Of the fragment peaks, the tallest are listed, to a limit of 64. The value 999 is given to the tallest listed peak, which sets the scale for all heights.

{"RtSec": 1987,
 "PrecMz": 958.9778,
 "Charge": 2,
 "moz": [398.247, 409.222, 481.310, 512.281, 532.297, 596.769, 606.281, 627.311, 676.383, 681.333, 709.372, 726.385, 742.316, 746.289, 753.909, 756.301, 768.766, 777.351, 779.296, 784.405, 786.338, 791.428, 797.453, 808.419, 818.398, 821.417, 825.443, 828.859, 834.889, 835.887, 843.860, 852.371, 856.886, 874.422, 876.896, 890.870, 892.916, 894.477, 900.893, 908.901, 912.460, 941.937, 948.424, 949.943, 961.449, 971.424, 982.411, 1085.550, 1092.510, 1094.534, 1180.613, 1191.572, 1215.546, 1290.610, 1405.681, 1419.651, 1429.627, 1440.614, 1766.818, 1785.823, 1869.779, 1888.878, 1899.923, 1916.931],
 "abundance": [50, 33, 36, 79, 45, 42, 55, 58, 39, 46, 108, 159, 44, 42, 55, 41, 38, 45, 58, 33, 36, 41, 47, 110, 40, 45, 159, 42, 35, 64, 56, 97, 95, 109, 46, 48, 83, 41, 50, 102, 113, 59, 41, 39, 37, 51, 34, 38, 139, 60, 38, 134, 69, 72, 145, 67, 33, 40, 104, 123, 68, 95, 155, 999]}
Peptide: NNIAVDVVSMGDLDANAAK - 90%
Theoretical neutral mass: 1915.9309 Da
Precursor error: +5.3 ppm
Matched intensity: 43%
Bond coverage: 6 of 18
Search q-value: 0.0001
Measured neutral mass: 1915.941 Da
Stretches of unproven order: N1-V5, S9-M10, G11-D12, L13-K19
Peak labels:
512.281,b5
627.311,b6
726.385,b7
797.453,a8
808.419,b8-NH3
825.443,b8
874.422,y9
894.477,b9-H2O
1092.510,y11
1191.572,y12
1215.546,b12
1405.681,y14
1916.931,precursor

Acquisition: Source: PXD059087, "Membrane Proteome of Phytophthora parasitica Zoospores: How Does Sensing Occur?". The sample originates from Phytophthora nicotianae. The sample: material: zoospore flagella membrane fraction; time: zoospore stage; medium: V8 liquid medium, then 2% water agar for 7 days, zoospores released in water; extract: membrane-enriched (Mem-PER), SDS-PAGE gel band in-gel tryptic digest. Protein digestion was performed with trypsin. Spectrometer: timsTOF Pro.